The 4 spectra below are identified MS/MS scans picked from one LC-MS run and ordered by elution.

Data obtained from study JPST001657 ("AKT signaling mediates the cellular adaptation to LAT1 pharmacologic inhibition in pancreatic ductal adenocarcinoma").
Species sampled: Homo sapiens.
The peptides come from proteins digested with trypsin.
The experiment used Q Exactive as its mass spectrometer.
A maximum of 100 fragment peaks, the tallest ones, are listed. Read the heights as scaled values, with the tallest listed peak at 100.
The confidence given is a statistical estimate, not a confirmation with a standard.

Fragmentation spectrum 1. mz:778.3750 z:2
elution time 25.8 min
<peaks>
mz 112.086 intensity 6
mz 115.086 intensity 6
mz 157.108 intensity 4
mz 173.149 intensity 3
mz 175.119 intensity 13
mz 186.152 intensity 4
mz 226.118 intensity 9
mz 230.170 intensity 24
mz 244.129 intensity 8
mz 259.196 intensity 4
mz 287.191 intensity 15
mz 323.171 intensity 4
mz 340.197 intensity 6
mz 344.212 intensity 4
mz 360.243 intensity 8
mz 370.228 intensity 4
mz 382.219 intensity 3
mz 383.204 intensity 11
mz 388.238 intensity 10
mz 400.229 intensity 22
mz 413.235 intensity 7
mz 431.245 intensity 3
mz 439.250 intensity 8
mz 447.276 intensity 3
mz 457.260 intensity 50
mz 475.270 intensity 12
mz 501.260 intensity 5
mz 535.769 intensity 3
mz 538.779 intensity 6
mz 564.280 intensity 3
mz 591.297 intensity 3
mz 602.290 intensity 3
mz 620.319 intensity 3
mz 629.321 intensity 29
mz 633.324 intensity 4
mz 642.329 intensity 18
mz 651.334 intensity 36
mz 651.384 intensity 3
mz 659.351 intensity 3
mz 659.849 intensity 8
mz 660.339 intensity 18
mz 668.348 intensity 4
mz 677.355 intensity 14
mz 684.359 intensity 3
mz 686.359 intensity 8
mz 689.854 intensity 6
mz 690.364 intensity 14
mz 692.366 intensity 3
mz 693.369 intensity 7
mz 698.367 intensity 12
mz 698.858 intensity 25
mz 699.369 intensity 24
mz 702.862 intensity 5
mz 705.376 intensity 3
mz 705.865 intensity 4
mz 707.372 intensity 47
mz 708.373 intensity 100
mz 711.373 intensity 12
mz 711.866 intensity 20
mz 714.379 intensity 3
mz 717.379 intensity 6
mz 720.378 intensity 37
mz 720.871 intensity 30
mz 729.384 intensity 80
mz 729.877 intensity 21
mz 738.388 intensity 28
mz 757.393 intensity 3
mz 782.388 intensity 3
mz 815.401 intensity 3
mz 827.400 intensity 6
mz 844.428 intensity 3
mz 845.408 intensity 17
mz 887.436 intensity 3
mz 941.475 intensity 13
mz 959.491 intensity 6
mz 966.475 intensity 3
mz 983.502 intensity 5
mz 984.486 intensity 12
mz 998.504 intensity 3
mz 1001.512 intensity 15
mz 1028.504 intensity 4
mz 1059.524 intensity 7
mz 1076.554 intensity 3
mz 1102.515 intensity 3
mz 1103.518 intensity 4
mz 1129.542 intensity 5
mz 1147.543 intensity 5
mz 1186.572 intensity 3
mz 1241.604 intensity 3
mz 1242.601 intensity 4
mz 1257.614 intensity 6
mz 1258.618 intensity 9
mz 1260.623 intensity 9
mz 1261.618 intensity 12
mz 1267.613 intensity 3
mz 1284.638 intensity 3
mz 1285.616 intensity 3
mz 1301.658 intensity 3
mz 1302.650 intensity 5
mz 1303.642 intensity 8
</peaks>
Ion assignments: 112.086 is imm. R-NH3, 157.108 is y1-H2O, 175.119 is y1, 230.170 is intact tag, 259.196 is a1, 287.191 is b1, 360.243 is a2, 370.228 is b2-H2O, 382.219 is y3-H2O, 383.204 is y3-NH3, 388.238 is b2, 400.229 is y3, 457.260 is b3-H3PO4, 501.260 is y9^2, 535.769 is y10-H3PO4^2, 602.290 is PSSSSR internal, 642.329 is b11-H3PO4^2, 729.384 is parent-H3PO4^2, 815.401 is b7-H3PO4, 887.436 is y8-NH3, 983.502 is y9-H2O, 984.486 is y9-NH3, 1001.512 is y9
Match: [TMT6plex]-GTS[Phospho]PSSSSRPQR
Conf.: good
Competing matches: none in contention
Source protein: Nuclear pore complex protein Nup93 (NUP93, Q8N1F7) | Residues: 765-776 | Observed mass: 1554.735 Da

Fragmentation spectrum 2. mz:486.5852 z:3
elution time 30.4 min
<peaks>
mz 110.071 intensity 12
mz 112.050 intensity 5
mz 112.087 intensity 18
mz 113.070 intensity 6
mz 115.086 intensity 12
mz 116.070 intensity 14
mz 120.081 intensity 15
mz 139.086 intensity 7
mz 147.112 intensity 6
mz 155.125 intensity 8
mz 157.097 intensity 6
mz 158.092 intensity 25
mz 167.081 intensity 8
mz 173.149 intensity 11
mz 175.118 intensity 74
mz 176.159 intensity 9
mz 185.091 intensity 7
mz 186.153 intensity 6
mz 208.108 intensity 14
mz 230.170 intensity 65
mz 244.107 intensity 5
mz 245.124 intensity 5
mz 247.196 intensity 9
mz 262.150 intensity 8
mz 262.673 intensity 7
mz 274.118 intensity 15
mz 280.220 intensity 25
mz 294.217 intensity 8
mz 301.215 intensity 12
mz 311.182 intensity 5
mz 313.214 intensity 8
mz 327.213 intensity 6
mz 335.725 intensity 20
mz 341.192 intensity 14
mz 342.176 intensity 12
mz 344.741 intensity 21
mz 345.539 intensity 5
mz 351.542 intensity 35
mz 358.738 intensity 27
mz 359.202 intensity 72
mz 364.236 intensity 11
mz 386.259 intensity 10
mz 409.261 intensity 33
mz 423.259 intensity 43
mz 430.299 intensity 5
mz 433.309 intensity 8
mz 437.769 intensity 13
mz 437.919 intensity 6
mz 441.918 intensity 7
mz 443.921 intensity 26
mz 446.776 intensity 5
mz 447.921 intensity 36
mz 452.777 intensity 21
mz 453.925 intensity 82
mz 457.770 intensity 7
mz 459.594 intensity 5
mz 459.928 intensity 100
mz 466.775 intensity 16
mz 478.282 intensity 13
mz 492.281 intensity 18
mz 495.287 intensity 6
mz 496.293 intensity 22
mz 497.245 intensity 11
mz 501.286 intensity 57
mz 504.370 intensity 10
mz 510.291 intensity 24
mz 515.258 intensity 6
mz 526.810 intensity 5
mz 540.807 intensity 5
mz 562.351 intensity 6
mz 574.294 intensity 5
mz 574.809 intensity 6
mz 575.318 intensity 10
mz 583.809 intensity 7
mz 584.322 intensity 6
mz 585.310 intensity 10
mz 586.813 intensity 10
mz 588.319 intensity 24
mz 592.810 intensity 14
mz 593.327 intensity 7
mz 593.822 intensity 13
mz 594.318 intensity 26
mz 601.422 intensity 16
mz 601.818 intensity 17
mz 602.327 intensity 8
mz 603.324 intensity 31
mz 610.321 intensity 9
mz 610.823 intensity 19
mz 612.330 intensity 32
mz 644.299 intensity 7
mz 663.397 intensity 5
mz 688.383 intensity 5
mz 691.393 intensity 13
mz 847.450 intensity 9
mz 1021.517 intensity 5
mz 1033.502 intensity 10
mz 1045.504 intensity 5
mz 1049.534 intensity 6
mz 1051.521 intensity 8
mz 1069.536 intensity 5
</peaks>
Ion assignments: 112.087 is imm. R-NH3, 158.092 is y1-NH3, 175.118 is y1, 230.170 is intact tag, 245.124 is y2-NH3, 262.150 is y2, 294.217 is b1^2, 341.192 is y3-H2O, 342.176 is y3-NH3, 358.738 is b2^2, 359.202 is y3, 423.259 is b3^2, 453.925 is parent-H3PO4^3, 457.770 is b4-H2O^2, 466.775 is b4^2, 501.286 is b5-H3PO4^2, 515.258 is y5-H3PO4, 593.327 is b7-H3PO4^2, 644.299 is y6-H3PO4
Match: [TMT6plex]-K[TMT6plex]EESS[Phospho]PSR
Conf.: good
Competing matches: none in contention
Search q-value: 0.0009 | Source protein: Adenylyl cyclase-associated protein 2 (CAP2, P40123) | Residues: 253-260 | Observed mass: 1456.734 Da

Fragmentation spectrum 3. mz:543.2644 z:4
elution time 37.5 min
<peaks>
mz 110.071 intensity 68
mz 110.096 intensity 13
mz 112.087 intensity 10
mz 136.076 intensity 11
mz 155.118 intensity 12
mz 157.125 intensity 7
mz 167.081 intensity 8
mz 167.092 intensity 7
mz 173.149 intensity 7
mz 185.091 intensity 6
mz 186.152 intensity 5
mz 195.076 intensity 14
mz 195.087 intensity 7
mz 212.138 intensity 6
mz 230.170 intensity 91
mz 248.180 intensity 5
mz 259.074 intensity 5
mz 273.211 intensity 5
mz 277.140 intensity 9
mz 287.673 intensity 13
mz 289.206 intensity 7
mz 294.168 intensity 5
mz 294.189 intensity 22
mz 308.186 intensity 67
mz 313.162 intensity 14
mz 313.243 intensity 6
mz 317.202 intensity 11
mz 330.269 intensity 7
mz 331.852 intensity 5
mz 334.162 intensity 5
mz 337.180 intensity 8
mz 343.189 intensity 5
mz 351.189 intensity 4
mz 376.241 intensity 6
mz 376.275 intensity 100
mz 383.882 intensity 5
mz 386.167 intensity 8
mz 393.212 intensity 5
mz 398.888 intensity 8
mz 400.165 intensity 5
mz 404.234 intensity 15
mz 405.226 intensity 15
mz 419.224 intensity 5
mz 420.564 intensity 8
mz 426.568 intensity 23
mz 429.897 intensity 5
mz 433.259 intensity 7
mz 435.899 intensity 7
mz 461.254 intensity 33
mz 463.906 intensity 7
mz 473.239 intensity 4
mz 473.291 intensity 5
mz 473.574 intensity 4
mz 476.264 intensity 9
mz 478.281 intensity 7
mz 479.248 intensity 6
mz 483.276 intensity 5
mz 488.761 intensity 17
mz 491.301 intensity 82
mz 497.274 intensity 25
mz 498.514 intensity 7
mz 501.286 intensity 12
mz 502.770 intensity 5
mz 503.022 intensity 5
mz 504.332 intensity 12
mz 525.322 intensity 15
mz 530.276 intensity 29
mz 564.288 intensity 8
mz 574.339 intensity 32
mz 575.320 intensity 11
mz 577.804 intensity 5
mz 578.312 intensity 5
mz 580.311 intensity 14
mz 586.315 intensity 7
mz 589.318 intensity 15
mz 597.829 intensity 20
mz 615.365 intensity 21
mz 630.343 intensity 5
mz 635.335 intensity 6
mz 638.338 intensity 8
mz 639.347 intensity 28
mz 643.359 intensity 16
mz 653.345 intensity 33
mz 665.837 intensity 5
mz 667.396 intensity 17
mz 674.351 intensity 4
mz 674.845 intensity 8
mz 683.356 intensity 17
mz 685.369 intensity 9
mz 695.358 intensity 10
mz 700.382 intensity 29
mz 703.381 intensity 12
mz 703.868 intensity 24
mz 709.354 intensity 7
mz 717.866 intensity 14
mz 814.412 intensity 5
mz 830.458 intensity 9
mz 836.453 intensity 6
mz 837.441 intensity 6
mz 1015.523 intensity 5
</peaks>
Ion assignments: 110.071 is imm. H, 112.087 is imm. R-NH3, 230.170 is intact tag, 289.206 is a1, 317.202 is b1, 351.189 is GHR internal, 376.241 is a2, 376.275 is y1, 404.234 is b2, 419.224 is b7-H3PO4^2, 433.259 is a3, 461.254 is b3, 473.291 is y2-H2O, 491.301 is y2, 497.274 is b8-H3PO4^2, 530.276 is b4-H3PO4, 574.339 is y3-CH4SO, 589.318 is b10-H3PO4^2, 638.338 is y3, 643.359 is b5-H3PO4, 653.345 is b11-H3PO4^2, 700.382 is b6-H3PO4, 703.381 is y4-CH4SO, 717.866 is b12-H3PO4^2, 837.441 is b7-H3PO4, 1015.523 is y7-CH4SO
Match: [TMT6plex]-SSGS[Phospho]LGHRPSQEM[Oxidation]DK[TMT6plex]
Conf.: firm
Competing matches: none in contention
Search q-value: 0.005 | Source protein: Centrosomal protein of 170 kDa (CEP170, Q5SW79) | Residues: 463-477 | Observed mass: 2169.028 Da

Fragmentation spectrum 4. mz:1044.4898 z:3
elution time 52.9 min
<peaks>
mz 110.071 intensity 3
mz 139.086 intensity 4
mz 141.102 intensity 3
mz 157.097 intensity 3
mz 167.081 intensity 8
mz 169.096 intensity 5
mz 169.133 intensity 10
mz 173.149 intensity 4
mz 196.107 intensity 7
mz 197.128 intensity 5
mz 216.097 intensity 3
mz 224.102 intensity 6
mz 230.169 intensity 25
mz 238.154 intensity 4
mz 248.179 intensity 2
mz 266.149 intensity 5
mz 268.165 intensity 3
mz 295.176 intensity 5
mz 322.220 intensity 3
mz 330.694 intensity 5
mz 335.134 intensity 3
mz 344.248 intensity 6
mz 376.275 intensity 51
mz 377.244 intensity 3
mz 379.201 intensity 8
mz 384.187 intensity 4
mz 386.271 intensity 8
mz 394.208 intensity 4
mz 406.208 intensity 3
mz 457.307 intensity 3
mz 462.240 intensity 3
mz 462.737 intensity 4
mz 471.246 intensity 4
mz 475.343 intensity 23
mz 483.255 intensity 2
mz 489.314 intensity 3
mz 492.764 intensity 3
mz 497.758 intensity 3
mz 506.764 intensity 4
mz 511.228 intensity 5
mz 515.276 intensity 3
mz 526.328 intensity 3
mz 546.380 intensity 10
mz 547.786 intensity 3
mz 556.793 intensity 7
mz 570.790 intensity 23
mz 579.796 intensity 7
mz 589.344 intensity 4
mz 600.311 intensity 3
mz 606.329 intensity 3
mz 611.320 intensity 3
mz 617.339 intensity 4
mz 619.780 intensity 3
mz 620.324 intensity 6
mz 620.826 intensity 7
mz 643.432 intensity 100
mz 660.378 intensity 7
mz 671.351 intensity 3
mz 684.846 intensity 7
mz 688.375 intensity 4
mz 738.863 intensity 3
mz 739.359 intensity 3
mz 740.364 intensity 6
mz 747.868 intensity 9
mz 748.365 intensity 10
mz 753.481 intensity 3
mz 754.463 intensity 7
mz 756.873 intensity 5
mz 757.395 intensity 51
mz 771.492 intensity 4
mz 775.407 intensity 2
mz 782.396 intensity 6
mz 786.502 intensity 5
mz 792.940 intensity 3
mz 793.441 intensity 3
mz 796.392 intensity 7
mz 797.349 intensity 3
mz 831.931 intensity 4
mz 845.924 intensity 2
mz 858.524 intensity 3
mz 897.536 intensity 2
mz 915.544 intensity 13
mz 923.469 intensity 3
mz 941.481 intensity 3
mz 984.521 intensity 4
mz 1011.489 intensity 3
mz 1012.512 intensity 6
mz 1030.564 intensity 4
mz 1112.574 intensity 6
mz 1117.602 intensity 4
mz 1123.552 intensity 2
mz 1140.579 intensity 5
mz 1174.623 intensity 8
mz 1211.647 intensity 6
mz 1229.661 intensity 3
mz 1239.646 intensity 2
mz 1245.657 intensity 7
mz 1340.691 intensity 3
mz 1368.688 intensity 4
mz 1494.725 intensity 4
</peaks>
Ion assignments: 141.102 is PA-CO internal, 169.096 is PA internal, 169.133 is PV-CO internal, 197.128 is PV internal, 216.097 is SQ internal, 230.169 is intact tag, 268.165 is PVA internal, 322.220 is y4^2, 376.275 is y1, 379.201 is b5-H3PO4^2, 384.187 is PSAQ internal, 386.271 is b1, 457.307 is b2, 471.246 is b7-H3PO4^2, 475.343 is y2, 483.255 is PSAQV internal, 506.764 is b8-H3PO4^2, 511.228 is b7-H2O^2, 546.380 is y3, 570.790 is b9-H3PO4^2, 589.344 is a3, 600.311 is b3-NH3, 617.339 is b3, 619.780 is b9^2, 620.324 is b10-H3PO4^2, 620.826 is b10-H3PO4^2+i, 643.432 is y4, 660.378 is a4, 671.351 is b4-NH3, 684.846 is b11-H3PO4^2, 688.375 is b4, 754.463 is y5-NH3, 757.395 is b5-H3PO4, 771.492 is y5, 858.524 is y6, 897.536 is y7-H2O, 915.544 is y7, 941.481 is b7-H3PO4, 1011.489 is y18^2, 1012.512 is b8-H3PO4, 1030.564 is y8, 1117.602 is y9, 1140.579 is b9-H3PO4, 1174.623 is y10, 1239.646 is b10-H3PO4, 1245.657 is y11, 1368.688 is b11-H3PO4
Match: [TMT6plex]-RAC[Carbamidomethyl]AS[Phospho]PSAQVEGS[Phospho]PVAGSDGSQPAVK[TMT6plex]
Conf.: good
Competing matches: [TMT6plex]-RAC[Carbamidomethyl]ASPS[Phospho]AQVEGS[Phospho]PVAGSDGSQPAVK[TMT6plex] (speculative)
Source protein: Leucine-rich repeat and WD repeat-containing protein 1 (LRWD1, Q9UFC0) | Residues: 247-272 | Observed mass: 3130.448 Da